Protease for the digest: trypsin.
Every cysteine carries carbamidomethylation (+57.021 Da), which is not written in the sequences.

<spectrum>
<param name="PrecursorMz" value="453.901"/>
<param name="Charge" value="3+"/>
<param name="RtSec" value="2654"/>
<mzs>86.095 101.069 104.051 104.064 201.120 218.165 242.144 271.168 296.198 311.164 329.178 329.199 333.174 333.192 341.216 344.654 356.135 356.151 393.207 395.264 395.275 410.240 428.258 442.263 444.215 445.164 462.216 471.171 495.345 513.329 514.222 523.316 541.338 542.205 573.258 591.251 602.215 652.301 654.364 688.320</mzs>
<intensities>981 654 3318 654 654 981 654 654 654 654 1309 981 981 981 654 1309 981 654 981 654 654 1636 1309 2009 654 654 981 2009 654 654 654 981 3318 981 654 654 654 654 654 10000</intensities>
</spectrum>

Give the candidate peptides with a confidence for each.
LSIQVMPEEDAK
Estimated confidence: 0.99

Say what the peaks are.
immonium L/I at 86.095; immonium Q at 101.069; immonium M at 104.051; b2 at 201.120; b3-H2O at 296.198; int. SIQ at 329.178; y3 at 333.174; int. IQV at 341.216; y6^2+ at 344.654; b4 at 442.263; y4-H2O at 444.215; y4 at 462.216; int. PEED at 471.171; b5-H2O at 523.316; b5 at 541.338; int. PEEDA at 542.205; y5-H2O at 573.258; y5 at 591.251; b6-H2O at 654.364; y6 at 688.320

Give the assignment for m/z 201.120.
m/z 201.120 is identified as b2, representing the first 2 residues (LS), charge 1+.

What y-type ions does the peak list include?
y3, y4, y5 and y6.

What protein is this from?
Catalase (katA, P77872, Helicobacter pylori), residues 260 to 271.